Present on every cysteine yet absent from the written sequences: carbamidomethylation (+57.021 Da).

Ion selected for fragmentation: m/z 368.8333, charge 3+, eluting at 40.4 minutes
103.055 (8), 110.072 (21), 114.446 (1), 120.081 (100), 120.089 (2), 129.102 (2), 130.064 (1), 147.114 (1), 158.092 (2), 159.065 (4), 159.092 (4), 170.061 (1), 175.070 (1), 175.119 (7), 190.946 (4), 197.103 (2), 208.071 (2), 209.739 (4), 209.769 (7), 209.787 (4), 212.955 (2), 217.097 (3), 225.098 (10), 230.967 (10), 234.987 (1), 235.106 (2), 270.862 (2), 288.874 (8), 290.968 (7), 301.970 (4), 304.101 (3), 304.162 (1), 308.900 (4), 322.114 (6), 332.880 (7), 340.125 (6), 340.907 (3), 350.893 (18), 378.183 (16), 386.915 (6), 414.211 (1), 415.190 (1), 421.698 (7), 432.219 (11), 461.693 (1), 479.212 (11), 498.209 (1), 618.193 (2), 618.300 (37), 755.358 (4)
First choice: FDSHWQER [0.99]
Modified residues: none
Matched intensity: 67%
Bond coverage: 7 of 7
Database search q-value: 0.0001
Fragment ions:
- 110.072: imm(H)
- 120.081: imm(F)
- 158.092: y1-NH3+
- 159.092: imm(W)
- 175.119: y1+
- 197.103: SH-CO internal
- 225.098: SH internal
- 235.106: a2+
- 304.162: y2+
- 322.114: DSH-H2O internal
- 340.125: DSH internal
- 378.183: y5++
- 414.211: y3-H2O+
- 415.190: y3-NH3+
- 421.698: y6++
- 432.219: y3+
- 479.212: y7++
- 618.300: y4+
- 755.358: y5+

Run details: Organism(s): Arabidopsis thaliana. The sample: strain: Columbia-0; genotype: wild type. The digestion used trypsin. MS/MS on Q Exactive HF, fragmentation by HCD.